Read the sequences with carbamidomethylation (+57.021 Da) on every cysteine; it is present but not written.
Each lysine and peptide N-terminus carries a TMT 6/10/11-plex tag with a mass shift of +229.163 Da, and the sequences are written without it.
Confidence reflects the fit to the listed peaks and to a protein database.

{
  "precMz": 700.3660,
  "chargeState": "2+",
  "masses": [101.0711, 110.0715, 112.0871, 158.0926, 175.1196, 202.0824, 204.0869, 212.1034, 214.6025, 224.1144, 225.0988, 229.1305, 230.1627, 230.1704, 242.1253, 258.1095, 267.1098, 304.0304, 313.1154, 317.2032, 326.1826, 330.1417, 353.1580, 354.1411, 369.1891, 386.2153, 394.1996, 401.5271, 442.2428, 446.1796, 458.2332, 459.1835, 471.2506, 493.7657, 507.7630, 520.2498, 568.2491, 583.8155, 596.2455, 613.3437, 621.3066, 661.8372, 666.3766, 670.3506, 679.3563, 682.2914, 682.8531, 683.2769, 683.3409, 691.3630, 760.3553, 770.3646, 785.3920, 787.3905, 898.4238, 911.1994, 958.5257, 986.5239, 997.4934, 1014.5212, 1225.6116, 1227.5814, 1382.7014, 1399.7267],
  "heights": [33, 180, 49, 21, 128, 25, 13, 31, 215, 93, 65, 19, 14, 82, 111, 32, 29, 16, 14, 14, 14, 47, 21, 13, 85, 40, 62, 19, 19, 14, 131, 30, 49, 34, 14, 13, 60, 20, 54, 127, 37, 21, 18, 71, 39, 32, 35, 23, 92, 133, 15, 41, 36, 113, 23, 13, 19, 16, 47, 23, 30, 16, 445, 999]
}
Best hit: NDRGDQVPNR, firm, 99%
Modifications: only the fixed ones
Formula: C53[13C]4H95N20[15N]O20
Calculated mass: 1398.7167 Da
Bonds covered: 6 of 9
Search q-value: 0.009
Taxon: Homo sapiens
Observed mass: 1398.717 Da
Order taken from the database: N1-D2, G4-D5, P8-N9
Fragment annotation: 101.07: Imm-Q, 112.09: Imm-R-17, 158.09: y1-17, 175.12: y1, 230.17: intact tag, 369.19: y3-17, 386.22: y3, 394.20: b5^2, 458.23: b6^2, 471.25: y8^2, 507.76: b7^2, 520.25: y9-17^2, 613.34: y5, 691.36: p-18^2, 770.36: b5-17, 785.39: y7, 787.39: b5, 898.42: b6-17, 986.52: a7, 997.49: b7-17, 1014.52: b7, 1225.61: b9, 1399.73: p

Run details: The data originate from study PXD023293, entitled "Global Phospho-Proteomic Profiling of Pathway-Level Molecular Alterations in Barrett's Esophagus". Source species: Homo sapiens. Sample conditions: material: esophageal biopsy; multiplexed: Barrett's esophagus, paired adjacent normal and non-Barrett's control biopsies. Peptides were generated by digestion with trypsin. Instrument for these spectra: Q Exactive HF-X. Processing: isotope clusters collapsed and converted to charge 1; other peaks left as measured.